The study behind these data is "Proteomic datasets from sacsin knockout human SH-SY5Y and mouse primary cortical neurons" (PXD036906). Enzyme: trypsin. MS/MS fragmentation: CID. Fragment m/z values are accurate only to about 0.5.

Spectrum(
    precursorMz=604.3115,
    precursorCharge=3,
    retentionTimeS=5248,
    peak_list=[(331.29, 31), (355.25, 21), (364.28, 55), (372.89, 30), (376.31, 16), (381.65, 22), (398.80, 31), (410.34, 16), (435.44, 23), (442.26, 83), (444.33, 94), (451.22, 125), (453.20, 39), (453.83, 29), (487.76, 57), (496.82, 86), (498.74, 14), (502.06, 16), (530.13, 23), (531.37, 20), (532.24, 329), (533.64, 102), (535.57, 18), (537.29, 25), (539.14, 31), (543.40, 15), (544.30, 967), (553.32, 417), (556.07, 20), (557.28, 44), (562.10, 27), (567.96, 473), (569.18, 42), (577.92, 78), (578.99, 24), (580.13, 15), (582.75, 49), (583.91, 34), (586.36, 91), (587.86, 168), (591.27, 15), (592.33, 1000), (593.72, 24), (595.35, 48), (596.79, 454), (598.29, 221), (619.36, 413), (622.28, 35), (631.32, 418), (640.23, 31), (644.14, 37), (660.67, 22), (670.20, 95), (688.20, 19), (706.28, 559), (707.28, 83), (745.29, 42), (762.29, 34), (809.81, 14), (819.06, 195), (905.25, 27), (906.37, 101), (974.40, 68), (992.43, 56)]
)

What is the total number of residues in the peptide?
Length: 14 residues.

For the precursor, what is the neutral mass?
Computed: 1809.913 Da. Method: (m/z − 1.00728) × 3.

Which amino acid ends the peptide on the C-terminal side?
Arginine, R.

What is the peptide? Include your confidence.
[TMT6plex]-TPESTC[Carbamidomethyl]SLSSPFLR
Confidence: 99%
Next best: n/a

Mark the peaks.
b1+ at 331.29, y8++ at 453.83, b7++ at 496.82, y4+ at 532.24, y9++ at 533.64, b8-H2O++ at 544.30, b8++ at 553.32, b3+ at 557.28, b9-H2O++ at 587.86, b9++ at 596.79, precursor-H2O+++ at 598.29, y5+ at 619.36, b10-H2O++ at 631.32, b10++ at 640.23, b4+ at 644.14, y6+ at 706.28, y6+ isotope at 707.28, b5+ at 745.29, b12++ at 762.29, b13++ at 819.06, b6+ at 905.25, y8+ at 906.37, b7-H2O+ at 974.40, b7+ at 992.43

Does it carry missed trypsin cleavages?
No, none.

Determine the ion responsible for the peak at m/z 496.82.
Assignment for m/z 496.82: b7++, i.e. the first 7 residues (TPESTCS), charge 2+.

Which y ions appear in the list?
y4, y5, y6, y8 and y9.

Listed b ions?
b1, b3, b4, b5, b6, b7, b8, b9, b10, b12 and b13.